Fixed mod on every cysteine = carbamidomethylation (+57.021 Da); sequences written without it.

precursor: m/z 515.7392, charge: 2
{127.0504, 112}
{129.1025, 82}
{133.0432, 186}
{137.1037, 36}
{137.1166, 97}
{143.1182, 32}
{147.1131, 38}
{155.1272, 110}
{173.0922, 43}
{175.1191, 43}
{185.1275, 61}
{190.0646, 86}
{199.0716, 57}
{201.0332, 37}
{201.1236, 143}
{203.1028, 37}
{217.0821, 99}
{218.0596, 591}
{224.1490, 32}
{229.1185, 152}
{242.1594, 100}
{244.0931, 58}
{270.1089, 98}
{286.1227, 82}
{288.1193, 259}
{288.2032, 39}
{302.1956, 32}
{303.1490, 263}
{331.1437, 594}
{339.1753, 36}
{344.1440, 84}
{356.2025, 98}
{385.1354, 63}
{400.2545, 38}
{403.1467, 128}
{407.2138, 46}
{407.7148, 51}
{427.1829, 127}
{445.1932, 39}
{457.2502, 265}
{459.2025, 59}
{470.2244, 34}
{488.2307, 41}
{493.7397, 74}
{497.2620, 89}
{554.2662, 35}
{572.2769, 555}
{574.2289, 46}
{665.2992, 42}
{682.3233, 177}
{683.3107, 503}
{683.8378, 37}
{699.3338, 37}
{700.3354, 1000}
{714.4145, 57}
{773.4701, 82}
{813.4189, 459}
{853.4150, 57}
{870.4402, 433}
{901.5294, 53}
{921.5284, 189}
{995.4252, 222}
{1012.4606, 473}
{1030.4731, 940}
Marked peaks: 155.1272 y1, 242.1594 y2, 356.2025 y3, 457.2502 y4, 572.2769 y5, 700.3354 y6, 813.4189 y7, 407.2138 y7²⁺, 870.4402 y8, 218.0596 b2, 331.1437 b3, 459.2025 b4, 574.2289 b5, 137.1166 y1-H2O, 224.1490 y2-H2O, 339.1753 y3-NH3, 554.2662 y5-H2O, 682.3233 y6-H2O, 683.3107 y6-NH3, 853.4150 y8-NH3, 133.0432 a1, 190.0646 a2, 303.1490 a3, 1030.4731 p, 199.0716 DT-H2O internal, 217.0821 DT internal, 244.0931 QD internal
Likeliest peptide: CGIQDTNSK(+8)
Estimated probability: 0.99
Other candidates: n/a
Modifications: a heavy SILAC label on K9; Mass error: -0.2 ppm; Intensity explained: 68%; Neutral mass: 1029.464 Da; Residues whose order the peaks leave open: none

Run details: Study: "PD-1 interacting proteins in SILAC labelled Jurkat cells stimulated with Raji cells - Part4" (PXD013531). This one is from Homo sapiens. Sample details: strain: Jurkat T cells with heavy-labelled Raji B cells; material: PD-1-OST affinity-purified complexes from cell lysate; extract: Strep-Tactin affinity purification. Enzyme: trypsin. Acquisition instrument: Orbitrap Fusion Lumos. The peak lists were processed by MaxQuant, which moves fragments of known charge to their 1+ m/z.